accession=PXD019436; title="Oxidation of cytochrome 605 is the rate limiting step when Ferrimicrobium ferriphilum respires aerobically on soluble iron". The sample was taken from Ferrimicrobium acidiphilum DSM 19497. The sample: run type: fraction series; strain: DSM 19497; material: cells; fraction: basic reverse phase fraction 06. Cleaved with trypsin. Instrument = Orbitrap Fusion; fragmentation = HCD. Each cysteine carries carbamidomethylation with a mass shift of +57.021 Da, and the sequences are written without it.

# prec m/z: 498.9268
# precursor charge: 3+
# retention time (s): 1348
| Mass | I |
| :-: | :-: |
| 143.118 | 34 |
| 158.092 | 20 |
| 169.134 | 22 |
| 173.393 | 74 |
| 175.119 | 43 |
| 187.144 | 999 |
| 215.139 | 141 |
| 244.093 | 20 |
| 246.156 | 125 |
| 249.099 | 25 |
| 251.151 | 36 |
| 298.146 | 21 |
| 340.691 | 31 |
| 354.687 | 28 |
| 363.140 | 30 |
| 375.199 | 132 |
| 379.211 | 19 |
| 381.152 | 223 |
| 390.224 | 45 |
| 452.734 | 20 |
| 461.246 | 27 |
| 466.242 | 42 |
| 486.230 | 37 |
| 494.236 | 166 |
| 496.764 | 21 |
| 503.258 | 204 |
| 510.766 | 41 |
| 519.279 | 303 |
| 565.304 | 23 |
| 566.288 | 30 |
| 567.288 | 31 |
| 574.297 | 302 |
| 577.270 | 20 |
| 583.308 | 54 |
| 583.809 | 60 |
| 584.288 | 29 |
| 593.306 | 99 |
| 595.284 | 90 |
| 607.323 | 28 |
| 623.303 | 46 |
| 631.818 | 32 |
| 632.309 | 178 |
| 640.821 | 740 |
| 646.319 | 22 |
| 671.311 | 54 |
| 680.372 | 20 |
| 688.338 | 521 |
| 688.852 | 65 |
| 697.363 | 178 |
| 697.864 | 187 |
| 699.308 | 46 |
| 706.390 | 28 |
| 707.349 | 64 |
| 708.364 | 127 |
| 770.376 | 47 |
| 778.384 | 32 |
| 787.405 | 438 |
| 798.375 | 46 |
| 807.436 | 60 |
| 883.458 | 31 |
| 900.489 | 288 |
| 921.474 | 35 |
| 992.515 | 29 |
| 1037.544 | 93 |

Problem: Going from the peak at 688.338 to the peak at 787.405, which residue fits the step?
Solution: The match is valine (V): gap 99.067, residue mass 99.068.

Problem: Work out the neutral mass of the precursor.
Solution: In daltons, 1493.759, from (m/z − 1.00728) × 3.

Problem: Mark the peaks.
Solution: 175.12 y1; 246.16 y2; 375.20 y3; 503.26 y4; 574.30 y5; 688.34 y6; 787.41 y7; 900.49 y8; 1037.54 y9; 519.28 y9^2+; 583.31 y10^2+; 640.82 y11^2+; 697.36 y12^2+; 215.14 b2; 595.28 b5; 298.15 b5^2+; 708.36 b6; 354.69 b6^2+; 807.44 b7; 921.47 b8; 461.25 b8^2+; 992.52 b9; 496.76 b9^2+; 158.09 y1-NH3; 486.23 y4-NH3; 671.31 y6-NH3; 770.38 y7-NH3; 883.46 y8-NH3; 510.77 y9-NH3^2+; 631.82 y11-H2O^2+; 632.31 y11-NH3^2+; 688.85 y12-NH3^2+; 577.27 b5-H2O; 452.73 b8-NH3^2+; 187.14 a2; 567.29 a5; 680.37 a6; 244.09 int. DQ; 251.15 int. HL; 379.21 int. QHL; 381.15 int. DQH; 494.24 int. LDQH; 583.81 y10^2+ 13C; 697.86 y12^2+ 13C

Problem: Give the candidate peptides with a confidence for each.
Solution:
#1 TLDQHLVNAQEAR - 0.99